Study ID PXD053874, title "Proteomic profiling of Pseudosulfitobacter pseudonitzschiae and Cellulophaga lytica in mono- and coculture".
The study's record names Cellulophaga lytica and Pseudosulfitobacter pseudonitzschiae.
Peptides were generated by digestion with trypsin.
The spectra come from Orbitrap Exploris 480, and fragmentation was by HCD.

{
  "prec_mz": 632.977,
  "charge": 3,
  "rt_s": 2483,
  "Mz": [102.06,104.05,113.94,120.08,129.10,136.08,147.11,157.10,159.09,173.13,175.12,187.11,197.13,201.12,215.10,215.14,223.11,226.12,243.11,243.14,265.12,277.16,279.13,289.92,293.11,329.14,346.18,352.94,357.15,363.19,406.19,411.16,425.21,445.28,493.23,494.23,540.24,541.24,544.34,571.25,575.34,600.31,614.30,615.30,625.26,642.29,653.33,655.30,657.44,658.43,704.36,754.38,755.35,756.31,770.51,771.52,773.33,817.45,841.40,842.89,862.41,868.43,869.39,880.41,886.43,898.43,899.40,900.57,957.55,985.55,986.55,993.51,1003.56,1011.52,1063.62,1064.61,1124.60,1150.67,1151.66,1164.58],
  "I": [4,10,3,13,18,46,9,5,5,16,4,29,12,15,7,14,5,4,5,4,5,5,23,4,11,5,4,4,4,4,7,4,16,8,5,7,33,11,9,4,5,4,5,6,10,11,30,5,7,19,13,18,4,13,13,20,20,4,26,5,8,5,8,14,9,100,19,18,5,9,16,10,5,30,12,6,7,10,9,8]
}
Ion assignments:
mz,ion
898.43,y8
136.08,Y immonium
540.24,y4
653.33,y5
1011.52,y9
187.11,a2
841.40,y7
773.33,b8
754.38,y6
425.21,y3
880.41,y8-H2O
215.14,int TL
197.13,int TL-H2O
642.29,b7
104.05,M immonium
625.26,b7-NH3
993.51,y9-H2O
869.39,b9-NH3
215.10,b2
1124.60,y10
329.14,b3
571.25,b6
175.12,y1
357.15,int NNGA
Peptide: DVNNGAAMLLGSTLDSYR
Est. probability: 99%
PTMs: none | Monoisotopic mass: 1895.9047 Da | Explained intensity: 49% | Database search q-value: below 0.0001 | Observed mass: 1895.909 Da